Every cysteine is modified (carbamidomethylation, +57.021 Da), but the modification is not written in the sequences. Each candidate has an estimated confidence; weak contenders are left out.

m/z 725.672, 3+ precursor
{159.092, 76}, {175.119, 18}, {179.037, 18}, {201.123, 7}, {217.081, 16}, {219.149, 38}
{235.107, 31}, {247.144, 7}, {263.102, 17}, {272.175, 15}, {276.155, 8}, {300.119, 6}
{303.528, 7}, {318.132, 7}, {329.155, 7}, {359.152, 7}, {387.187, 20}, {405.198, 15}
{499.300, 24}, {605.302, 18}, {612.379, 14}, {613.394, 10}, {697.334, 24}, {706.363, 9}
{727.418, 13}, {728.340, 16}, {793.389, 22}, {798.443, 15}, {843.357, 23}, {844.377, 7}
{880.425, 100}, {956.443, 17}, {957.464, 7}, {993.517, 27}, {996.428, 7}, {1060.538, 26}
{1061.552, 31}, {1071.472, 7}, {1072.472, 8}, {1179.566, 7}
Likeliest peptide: FVSETDTSEWISSTTVEEK
Assignment confidence: secure, 99%
Chemical formula: C94H143N21O38
Calculated monoisotopic mass: 2173.9903 Da
Matched intensity: 52%
Protein's organism: Homo sapiens
Precursor neutral mass: 2173.994 Da
Interpreted peaks: y8 = 880.425, imm W = 159.092, a2 = 219.149, y9 = 993.517, y7 = 793.389, y3-H2O = 387.187, y5 = 605.302, internal-SE = 217.081, y3 = 405.198, y6 = 706.363, y2 = 276.155, b9 = 996.428, internal-IS = 201.123, internal-SET = 318.132, y10 = 1179.566, b2 = 247.144, internal-SET-H2O = 300.119

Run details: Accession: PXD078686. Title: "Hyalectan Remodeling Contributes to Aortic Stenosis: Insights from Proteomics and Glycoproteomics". Species: Homo sapiens. Human aortic valve leaflets from heart transplant donors (controls) and from patients with calcific aortic valve disease, the latter split into noncalcified and calcified regions, were profiled by extracellular matrix proteomics to study hyalectan remodelling. This dataset holds the guanidine hydrochloride (core matrisome) extracts. The sample: material: aortic valve leaflet; extract: 4 M guanidine hydrochloride extract (core matrisome), deglycosylated. Proteins were digested with trypsin. Acquisition details: instrument Q Exactive HF, fragmentation HCD.